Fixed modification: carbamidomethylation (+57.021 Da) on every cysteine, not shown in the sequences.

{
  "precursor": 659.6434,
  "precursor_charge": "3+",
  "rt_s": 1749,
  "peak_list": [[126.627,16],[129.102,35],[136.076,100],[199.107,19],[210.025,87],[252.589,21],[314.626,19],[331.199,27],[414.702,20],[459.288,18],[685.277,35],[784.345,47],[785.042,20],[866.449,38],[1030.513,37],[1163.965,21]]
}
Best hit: TPNEENVYNAQEEKPSK
Assignment confidence: highly likely
PTMs: none; Calculated mass: 1975.9123 Da; Error: -2.0 ppm; Matched intensity: 60%; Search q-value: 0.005; Measured neutral mass: 1975.908 Da; Order not shown by the fragments: T1-P2, N3-N6, N9-E13, P15-K17
Peak labels: 129.10 = y1-18, 136.08 = imm. Y, 199.11 = b2, 331.20 = y3, 414.70 = y7-17^2, 459.29 = y4, 685.28 = b6, 784.35 = b7, 1030.51 = y9

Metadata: The sample was digested using trypsin. Instrument and fragmentation method: Q Exactive, HCD.